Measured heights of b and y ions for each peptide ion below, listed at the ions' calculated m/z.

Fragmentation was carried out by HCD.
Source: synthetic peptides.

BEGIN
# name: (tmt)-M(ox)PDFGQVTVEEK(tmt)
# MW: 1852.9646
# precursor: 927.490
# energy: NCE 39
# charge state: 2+
|| peak_mz || I(rel) || Annotation ||
|| 376.28 || 100.0 || y1 ||
|| 377.21 || 68.0 || b1 ||
|| 505.32 || 75.0 || y2 ||
|| 589.29 || 19.0 || b3 ||
|| 633.35 || 4.0 || y9^2+ ||
|| 634.36 || 77.0 || y3 ||
|| 733.43 || 43.0 || y4 ||
|| 736.35 || 4.0 || b4 ||
|| 739.39 || 8.0 || y11^2+ ||
|| 793.38 || 2.0 || b5 ||
|| 834.48 || 73.0 || y5 ||
|| 921.43 || 4.0 || b6 ||
|| 933.55 || 37.0 || y6 ||
|| 1061.60 || 8.0 || y7 ||
|| 1118.63 || 19.0 || y8 ||
|| 1265.69 || 29.0 || y9 ||
|| 1380.72 || 4.0 || y10 ||
|| 1477.77 || 26.0 || y11 ||
END

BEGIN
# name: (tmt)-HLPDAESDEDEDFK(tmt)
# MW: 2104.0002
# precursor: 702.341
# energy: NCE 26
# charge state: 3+
|| peak_mz || I(rel) || Annotation ||
|| 262.18 || 5.0 || y2^2+ ||
|| 346.70 || 12.0 || b4^2+ ||
|| 367.23 || 13.0 || b1 ||
|| 376.28 || 71.0 || y1 ||
|| 382.22 || 23.0 || b5^2+ ||
|| 446.74 || 53.0 || b6^2+ ||
|| 480.31 || 50.0 || b2 ||
|| 490.26 || 18.0 || b7^2+ ||
|| 506.25 || 5.0 || y6^2+ ||
|| 523.34 || 77.0 || y2 ||
|| 547.77 || 68.0 || b8^2+ ||
|| 607.27 || 7.0 || y8^2+ ||
|| 612.29 || 68.0 || b9^2+ ||
|| 638.37 || 86.0 || y3 ||
|| 669.80 || 100.0 || b10^2+ ||
|| 692.39 || 27.0 || b4 ||
|| 734.33 || 56.0 || b11^2+ ||
|| 763.43 || 14.0 || b5 ||
|| 767.41 || 41.0 || y4 ||
|| 791.84 || 78.0 || b12^2+ ||
|| 813.35 || 14.0 || y12^2+ ||
|| 865.37 || 13.0 || b13^2+ ||
|| 882.44 || 55.0 || y5 ||
|| 892.47 || 25.0 || b6 ||
|| 1011.48 || 19.0 || y6 ||
|| 1094.53 || 12.0 || b8 ||
|| 1213.54 || 15.0 || y8 ||
|| 1223.57 || 7.0 || b9 ||
END

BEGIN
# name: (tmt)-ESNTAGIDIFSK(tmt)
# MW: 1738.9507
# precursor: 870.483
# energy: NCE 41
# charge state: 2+
|| peak_mz || I(rel) || Annotation ||
|| 359.21 || 100.0 || b1 ||
|| 376.28 || 65.0 || y1 ||
|| 446.24 || 46.0 || b2 ||
|| 463.31 || 73.0 || y2 ||
|| 560.29 || 71.0 || b3 ||
|| 610.38 || 60.0 || y3 ||
|| 661.34 || 63.0 || b4 ||
|| 723.46 || 50.0 || y4 ||
|| 732.37 || 48.0 || b5 ||
|| 789.39 || 77.0 || b6 ||
|| 838.49 || 24.0 || y5 ||
|| 902.48 || 18.0 || b7 ||
|| 951.57 || 5.0 || y6 ||
|| 1008.59 || 15.0 || y7 ||
|| 1017.51 || 97.0 || b8 ||
|| 1079.63 || 8.0 || y8 ||
|| 1130.59 || 10.0 || b9 ||
|| 1180.68 || 3.0 || y9 ||
|| 1277.66 || 5.0 || b10 ||
|| 1294.72 || 1.0 || y10 ||
|| 1364.69 || 2.0 || b11 ||
|| 1381.75 || 3.0 || y11 ||
END

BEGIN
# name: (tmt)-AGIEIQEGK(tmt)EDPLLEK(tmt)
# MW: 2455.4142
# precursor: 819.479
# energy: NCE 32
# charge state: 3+
|| peak_mz || I(rel) || Annotation ||
|| 301.21 || 4.0 || b1 ||
|| 358.23 || 2.0 || b2 ||
|| 376.28 || 10.0 || y1 ||
|| 471.31 || 4.0 || b3 ||
|| 505.32 || 5.0 || y2 ||
|| 600.36 || 6.0 || b4 ||
|| 618.40 || 4.0 || y3 ||
|| 692.91 || 5.0 || b9^2+ ||
|| 713.44 || 3.0 || b5 ||
|| 715.44 || 1.0 || y8^2+ ||
|| 743.95 || 9.0 || y9^2+ ||
|| 757.43 || 6.0 || b10^2+ ||
|| 808.47 || 2.0 || y10^2+ ||
|| 814.95 || 100.0 || b11^2+ ||
|| 828.54 || 52.0 || y5 ||
|| 841.50 || 4.0 || b6 ||
|| 863.47 || 1.0 || b12^2+ ||
|| 872.50 || 3.0 || y11^2+ ||
|| 920.02 || 4.0 || b13^2+ ||
|| 929.04 || 5.0 || y12^2+ ||
|| 943.57 || 3.0 || y6 ||
|| 970.54 || 4.0 || b7 ||
|| 976.56 || 3.0 || b14^2+ ||
|| 993.56 || 4.0 || y13^2+ ||
|| 1027.56 || 1.0 || b8 ||
|| 1041.08 || 4.0 || b15^2+ ||
|| 1050.10 || 3.0 || y14^2+ ||
|| 1072.61 || 2.0 || y7 ||
|| 1078.61 || 6.0 || y15^2+ ||
|| 1628.89 || 2.0 || b11 ||
END

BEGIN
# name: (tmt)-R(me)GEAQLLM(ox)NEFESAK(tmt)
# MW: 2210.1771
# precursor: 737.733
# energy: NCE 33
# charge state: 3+
|| peak_mz || I(rel) || Annotation ||
|| 293.68 || 5.0 || b3^2+ ||
|| 329.20 || 2.0 || b4^2+ ||
|| 376.28 || 40.0 || y1 ||
|| 393.23 || 30.0 || b5^2+ ||
|| 400.29 || 2.0 || b1 ||
|| 405.73 || 2.0 || y5^2+ ||
|| 447.31 || 40.0 || y2 ||
|| 449.77 || 68.0 || b6^2+ ||
|| 506.31 || 76.0 || b7^2+ ||
|| 534.34 || 100.0 || y3 ||
|| 579.83 || 49.0 || b8^2+ ||
|| 586.35 || 3.0 || b3 ||
|| 600.79 || 2.0 || y8^2+ ||
|| 636.85 || 30.0 || b9^2+ ||
|| 657.39 || 3.0 || b4 ||
|| 663.39 || 72.0 || y4 ||
|| 701.37 || 72.0 || b10^2+ ||
|| 774.91 || 16.0 || b11^2+ ||
|| 785.45 || 12.0 || b5 ||
|| 810.46 || 58.0 || y5 ||
|| 839.43 || 15.0 || b12^2+ ||
|| 882.94 || 3.0 || b13^2+ ||
|| 898.53 || 14.0 || b6 ||
|| 918.46 || 1.0 || b14^2+ ||
|| 939.50 || 10.0 || y6 ||
|| 1011.61 || 13.0 || b7 ||
|| 1053.54 || 16.0 || y7 ||
|| 1158.65 || 4.0 || b8 ||
|| 1200.58 || 5.0 || y8 ||
|| 1272.69 || 1.0 || b9 ||
|| 1313.66 || 1.0 || y9 ||
|| 1401.74 || 2.0 || b10 ||
END

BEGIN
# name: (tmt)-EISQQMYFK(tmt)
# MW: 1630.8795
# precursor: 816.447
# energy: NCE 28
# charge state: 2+
|| peak_mz || I(rel) || Annotation ||
|| 359.21 || 100.0 || b1 ||
|| 376.28 || 87.0 || y1 ||
|| 472.30 || 78.0 || b2 ||
|| 523.34 || 63.0 || y2 ||
|| 559.33 || 32.0 || b3 ||
|| 686.41 || 63.0 || y3 ||
|| 687.39 || 47.0 || b4 ||
|| 945.51 || 40.0 || y5 ||
|| 946.49 || 57.0 || b6 ||
|| 1073.57 || 23.0 || y6 ||
|| 1109.55 || 41.0 || b7 ||
|| 1160.60 || 74.0 || y7 ||
|| 1256.62 || 23.0 || b8 ||
|| 1273.68 || 47.0 || y8 ||
END

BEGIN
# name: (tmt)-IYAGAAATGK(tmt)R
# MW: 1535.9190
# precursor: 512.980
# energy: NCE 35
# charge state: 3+
|| peak_mz || I(rel) || Annotation ||
|| 343.25 || 49.0 || b1 ||
|| 381.25 || 9.0 || y5^2+ ||
|| 416.76 || 5.0 || y6^2+ ||
|| 452.28 || 7.0 || y7^2+ ||
|| 506.32 || 17.0 || b2 ||
|| 516.31 || 29.0 || y9^2+ ||
|| 597.84 || 100.0 || y10^2+ ||
|| 634.38 || 61.0 || b4 ||
|| 705.41 || 61.0 || b5 ||
|| 761.48 || 7.0 || y5 ||
|| 776.45 || 24.0 || b6 ||
|| 832.52 || 7.0 || y6 ||
|| 903.56 || 6.0 || y7 ||
|| 1031.62 || 11.0 || y9 ||
|| 1194.68 || 10.0 || y10 ||
END

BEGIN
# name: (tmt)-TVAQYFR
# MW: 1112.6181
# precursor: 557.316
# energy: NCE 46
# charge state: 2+
|| peak_mz || I(rel) || Annotation ||
|| 175.12 || 87.0 || y1 ||
|| 322.19 || 13.0 || y2 ||
|| 331.22 || 52.0 || b1 ||
|| 430.29 || 75.0 || b2 ||
|| 485.25 || 10.0 || y3 ||
|| 501.32 || 100.0 || b3 ||
|| 613.31 || 6.0 || y4 ||
|| 629.38 || 71.0 || b4 ||
|| 684.35 || 14.0 || y5 ||
|| 783.41 || 10.0 || y6 ||
|| 792.45 || 5.0 || b5 ||
END

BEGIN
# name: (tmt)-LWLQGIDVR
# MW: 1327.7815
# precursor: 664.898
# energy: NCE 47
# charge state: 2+
|| peak_mz || I(rel) || Annotation ||
|| 175.12 || 48.0 || y1 ||
|| 274.19 || 100.0 || y2 ||
|| 343.25 || 41.0 || b1 ||
|| 389.21 || 2.0 || y3 ||
|| 529.33 || 27.0 || b2 ||
|| 559.32 || 2.0 || y5 ||
|| 642.42 || 12.0 || b3 ||
|| 687.38 || 1.0 || y6 ||
|| 770.48 || 6.0 || b4 ||
|| 800.46 || 2.0 || y7 ||
|| 827.50 || 6.0 || b5 ||
|| 986.54 || 2.0 || y8 ||
|| 1055.61 || 2.0 || b7 ||
END

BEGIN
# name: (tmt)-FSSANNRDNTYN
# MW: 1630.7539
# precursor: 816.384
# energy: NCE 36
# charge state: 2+
|| peak_mz || I(rel) || Annotation ||
|| 296.12 || 5.3 || y2 ||
|| 377.24 || 52.6 || b1 ||
|| 464.27 || 36.8 || b2 ||
|| 503.77 || 26.3 || b7^2+ ||
|| 551.30 || 34.2 || b3 ||
|| 561.28 || 100.0 || b8^2+ ||
|| 618.30 || 21.1 || b9^2+ ||
|| 622.34 || 47.4 || b4 ||
|| 668.83 || 23.7 || b10^2+ ||
|| 736.38 || 84.2 || b5 ||
|| 750.36 || 31.6 || b11^2+ ||
|| 782.34 || 7.9 || y6 ||
|| 850.43 || 36.8 || b6 ||
|| 896.39 || 10.5 || y7 ||
|| 1010.43 || 13.2 || y8 ||
|| 1081.47 || 18.4 || y9 ||
|| 1121.55 || 10.5 || b8 ||
|| 1168.50 || 34.2 || y10 ||
|| 1255.53 || 94.7 || y11 ||
END

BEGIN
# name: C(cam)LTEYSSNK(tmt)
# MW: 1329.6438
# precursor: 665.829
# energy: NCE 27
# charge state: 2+
|| peak_mz || I(rel) || Annotation ||
|| 274.12 || 43.0 || b2 ||
|| 375.17 || 28.0 || b3 ||
|| 376.28 || 38.0 || y1 ||
|| 490.32 || 22.0 || y2 ||
|| 504.21 || 18.0 || b4 ||
|| 577.35 || 37.0 || y3 ||
|| 664.38 || 100.0 || y4 ||
|| 827.45 || 79.0 || y5 ||
|| 956.49 || 22.0 || y6 ||
|| 1057.54 || 50.0 || y7 ||
END

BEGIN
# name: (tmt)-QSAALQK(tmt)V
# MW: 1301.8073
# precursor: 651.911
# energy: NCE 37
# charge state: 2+
|| peak_mz || I(rel) || Annotation ||
|| 358.23 || 48.0 || b1 ||
|| 445.26 || 45.0 || b2 ||
|| 475.34 || 61.0 || y2 ||
|| 516.30 || 58.0 || b3 ||
|| 587.34 || 100.0 || b4 ||
|| 593.37 || 94.0 || b7^2+ ||
|| 603.40 || 58.0 || y3 ||
|| 700.42 || 70.0 || b5 ||
|| 716.49 || 38.0 || y4 ||
|| 787.52 || 33.0 || y5 ||
|| 828.48 || 52.0 || b6 ||
|| 858.56 || 20.0 || y6 ||
|| 945.59 || 25.0 || y7 ||
END

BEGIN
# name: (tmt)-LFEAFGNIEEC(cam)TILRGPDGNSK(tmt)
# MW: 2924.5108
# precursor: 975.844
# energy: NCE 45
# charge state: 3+
|| peak_mz || I(rel) || Annotation ||
|| 343.25 || 100.0 || b1 ||
|| 376.28 || 29.0 || y1 ||
|| 463.31 || 17.0 || y2 ||
|| 490.32 || 48.0 || b2 ||
|| 577.35 || 6.0 || y3 ||
|| 619.37 || 81.0 || b3 ||
|| 634.37 || 45.0 || y4 ||
|| 690.40 || 58.0 || b4 ||
|| 749.40 || 6.0 || y5 ||
|| 773.91 || 3.0 || y12^2+ ||
|| 837.47 || 20.0 || b5 ||
|| 846.45 || 11.0 || y6 ||
|| 894.49 || 25.0 || b6 ||
|| 903.47 || 23.0 || y7 ||
|| 1008.54 || 41.0 || b7 ||
|| 1059.57 || 2.0 || y8 ||
|| 1121.62 || 7.0 || b8 ||
|| 1250.66 || 4.0 || b9 ||
END